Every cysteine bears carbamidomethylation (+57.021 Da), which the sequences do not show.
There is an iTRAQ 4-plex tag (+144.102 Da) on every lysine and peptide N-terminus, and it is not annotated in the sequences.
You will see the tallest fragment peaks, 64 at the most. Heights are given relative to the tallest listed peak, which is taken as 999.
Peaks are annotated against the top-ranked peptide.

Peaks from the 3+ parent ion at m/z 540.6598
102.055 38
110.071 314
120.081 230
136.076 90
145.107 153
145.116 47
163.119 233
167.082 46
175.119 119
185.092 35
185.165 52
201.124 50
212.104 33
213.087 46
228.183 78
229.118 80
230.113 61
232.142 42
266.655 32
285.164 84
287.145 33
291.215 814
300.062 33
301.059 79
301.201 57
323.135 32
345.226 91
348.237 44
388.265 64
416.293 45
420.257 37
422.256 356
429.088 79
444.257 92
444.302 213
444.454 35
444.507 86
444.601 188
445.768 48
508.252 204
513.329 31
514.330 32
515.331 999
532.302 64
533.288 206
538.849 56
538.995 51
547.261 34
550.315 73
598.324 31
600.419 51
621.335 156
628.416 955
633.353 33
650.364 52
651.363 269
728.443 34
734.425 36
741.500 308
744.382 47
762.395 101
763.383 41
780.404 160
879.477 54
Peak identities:
m/z 291.215: y1 +K
m/z 422.256: y2 +M
m/z 550.315: y3 +Q
m/z 651.363: y4 +T
m/z 780.404: y5 +E
m/z 879.477: y6 +V
m/z 232.142: b1 +S
m/z 345.226: b2 +L
m/z 515.331: b4 +VA
m/z 628.416: b5 +L
m/z 741.500: b6 +L
m/z 532.302: y3-H2O
m/z 533.288: y3-NH3
m/z 633.353: y4-H2O
m/z 762.395: y5-H2O
m/z 763.383: y5-NH3
m/z 600.419: a5
m/z 201.124: int. VE-CO
m/z 212.104: int. TQ-H2O
m/z 229.118: int. VE
m/z 230.113: int. TQ
m/z 102.055: imm(E)
m/z 145.107: tag ion
Sequence: SLVALLVETQMK - very strong
PTMs: only the fixed ones
Molecular formula: C67[13C]6H130N16[15N]2O20S
Calculated mass: 1618.9571 Da
Backbone bonds with an ion: 10 of 11
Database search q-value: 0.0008
Measured neutral mass: 1618.958 Da
Order not fixed by the main ion series: V3-A4

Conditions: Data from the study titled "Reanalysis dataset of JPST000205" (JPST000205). organism=Homo sapiens. Conditions of this sample: strain: HCT116; material: cells; health: colorectal cancer; itraq mix: metastatic clone (116, 117) vs non-metastatic parent clone (114, 115). The digest was prepared with trypsin. Mass spectrometer: LTQ Orbitrap Velos.